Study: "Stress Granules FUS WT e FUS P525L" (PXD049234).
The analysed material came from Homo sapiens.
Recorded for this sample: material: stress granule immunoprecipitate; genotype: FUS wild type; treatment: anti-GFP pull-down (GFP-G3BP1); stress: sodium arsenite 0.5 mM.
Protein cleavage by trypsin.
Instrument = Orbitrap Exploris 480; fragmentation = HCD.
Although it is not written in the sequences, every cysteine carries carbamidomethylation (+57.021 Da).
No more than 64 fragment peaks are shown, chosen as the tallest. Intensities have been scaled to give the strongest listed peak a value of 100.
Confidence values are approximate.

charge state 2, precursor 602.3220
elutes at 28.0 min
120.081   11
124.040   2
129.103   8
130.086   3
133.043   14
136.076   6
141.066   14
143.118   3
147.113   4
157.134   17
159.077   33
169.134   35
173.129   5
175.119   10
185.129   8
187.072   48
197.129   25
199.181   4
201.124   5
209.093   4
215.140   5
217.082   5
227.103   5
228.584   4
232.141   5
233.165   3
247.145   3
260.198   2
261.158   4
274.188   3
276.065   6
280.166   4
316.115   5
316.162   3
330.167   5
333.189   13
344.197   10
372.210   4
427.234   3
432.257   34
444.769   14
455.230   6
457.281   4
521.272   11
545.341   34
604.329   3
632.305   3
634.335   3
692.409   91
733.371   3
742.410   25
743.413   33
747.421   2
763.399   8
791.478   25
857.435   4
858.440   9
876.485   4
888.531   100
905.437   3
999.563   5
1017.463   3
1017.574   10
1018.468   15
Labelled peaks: 175.119: y1 | 232.141: y2 | 333.189: y3 | 432.257: y4 | 545.341: y5 | 692.409: y6 | 791.478: y7 | 888.531: y8 | 444.769: y8++ | 1017.574: y9 | 187.072: b2 | 316.115: b3 | 316.162: y3-NH3 | 999.563: y9-H2O | 159.077: a2 | 169.134: internal PV-CO | 173.129: internal VT-CO | 197.129: internal PV | 201.124: internal VT | 209.093: internal EP-H2O | 227.103: internal EP | 233.165: internal FI-CO | 247.145: internal VF | 261.158: internal FI | 344.197: internal PVF | 457.281: internal PVFI | 120.081: immonium F
ID: GEEPVFIVTGR (high, 99%)
PTMs: none; Formula: C54H86N14O17; Precursor error: -0.1 ppm; Matched intensity: 68%; Backbone bonds with an ion: 9 of 10; Source protein: RNA-binding protein MEX3D (MEX3D, Q86XN8); Location: 219-229; Organism: Homo sapiens